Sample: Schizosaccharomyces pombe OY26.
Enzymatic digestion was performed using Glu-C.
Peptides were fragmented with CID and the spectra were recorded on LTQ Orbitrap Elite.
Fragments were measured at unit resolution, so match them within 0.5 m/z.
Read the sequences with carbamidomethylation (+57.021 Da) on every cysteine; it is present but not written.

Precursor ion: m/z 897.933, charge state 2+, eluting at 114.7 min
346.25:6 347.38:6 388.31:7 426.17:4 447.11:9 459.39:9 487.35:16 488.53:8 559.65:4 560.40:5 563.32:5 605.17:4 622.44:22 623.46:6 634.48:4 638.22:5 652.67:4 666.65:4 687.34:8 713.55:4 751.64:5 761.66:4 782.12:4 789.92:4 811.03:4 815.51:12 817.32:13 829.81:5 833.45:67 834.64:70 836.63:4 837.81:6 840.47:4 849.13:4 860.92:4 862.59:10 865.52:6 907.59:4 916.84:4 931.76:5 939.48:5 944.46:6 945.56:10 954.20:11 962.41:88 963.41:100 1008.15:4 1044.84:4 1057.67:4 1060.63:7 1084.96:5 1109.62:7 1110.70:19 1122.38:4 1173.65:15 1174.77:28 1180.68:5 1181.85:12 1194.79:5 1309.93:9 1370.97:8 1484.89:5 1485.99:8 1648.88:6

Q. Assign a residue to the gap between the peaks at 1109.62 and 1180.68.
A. For a gap of 71.06, the match is alanine (A), with residue mass 71.04.

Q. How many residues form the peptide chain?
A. 15 residues long.

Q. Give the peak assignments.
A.
ion	m/z
b3	388.31
y3	426.17
a4	459.39
b4	487.35
y5	622.44
y5 M+1	623.46
b7-H2O	815.51
b7	833.45
y7	865.52
y8-H2O	944.46
y8-NH3	945.56
y8	962.41
y9	1109.62
b10	1173.65
y10	1180.68
b13	1484.89

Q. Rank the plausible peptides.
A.
1. (-17.03)-QYLVKAFPNEPVDYE (0.99)